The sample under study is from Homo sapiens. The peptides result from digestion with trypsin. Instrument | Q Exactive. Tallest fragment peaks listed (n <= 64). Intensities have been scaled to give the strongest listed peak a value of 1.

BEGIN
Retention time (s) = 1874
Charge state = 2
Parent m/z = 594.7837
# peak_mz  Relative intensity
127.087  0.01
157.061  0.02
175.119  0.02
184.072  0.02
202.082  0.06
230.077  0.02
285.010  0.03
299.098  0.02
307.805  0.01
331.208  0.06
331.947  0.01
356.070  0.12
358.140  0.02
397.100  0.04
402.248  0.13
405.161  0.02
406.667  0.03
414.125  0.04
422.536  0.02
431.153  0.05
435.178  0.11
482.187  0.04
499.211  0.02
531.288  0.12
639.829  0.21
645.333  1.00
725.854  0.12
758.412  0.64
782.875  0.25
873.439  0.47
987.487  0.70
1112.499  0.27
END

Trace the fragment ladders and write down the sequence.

Precursor m/z 594.7837 at 2+ works out to 1187.553 Da neutral mass.

For the y series, read from the C-terminus and start from water plus a proton (19.018):
y1 175.119: +156.101 = R
y? 331.208: +156.089 = a gap consistent with R, or G + V
y? 402.248: +71.040 = A
y? 531.288: +129.040 = E
y? 645.333: +114.045 = N
y? 758.412: +113.079 = L/I
y? 873.439: +115.027 = D
y? 987.487: +114.048 = N
Gap from the last y ion to MH+: 201.07 = a gap consistent with N + S

From the N-terminus, the b series, with one proton (1.007) as its origin:
b2 202.082: +201.075 = a gap consistent with N + S
b4 431.153: +229.071 = a gap consistent with D + N

Reading, N- to C-terminus: [gap 201.075]NDLNEA[gap 156.089]R (unresolved stretches are given as masses). I and L are not distinguished.

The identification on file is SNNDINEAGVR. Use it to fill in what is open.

SN accounts for the 201.075 gap (calc. 201.075).
GV accounts for the 156.089 gap (calc. 156.090).
Calculated mass 1187.553 Da; observed 1187.553 Da.

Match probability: 0.99
What each peak is:
175.12  y_1 +R
331.21  y_3 +GV
402.25  y_4 +A
531.29  y_5 +E
645.33  y_6 +N
758.41  y_7 +I
873.44  y_8 +D
987.49  y_9 +N
202.08  b_2 +SN
431.15  b_4 +ND
184.07  b_2-H2O
299.10  b_3-NH3
414.13  b_4-NH3
230.08  internal ND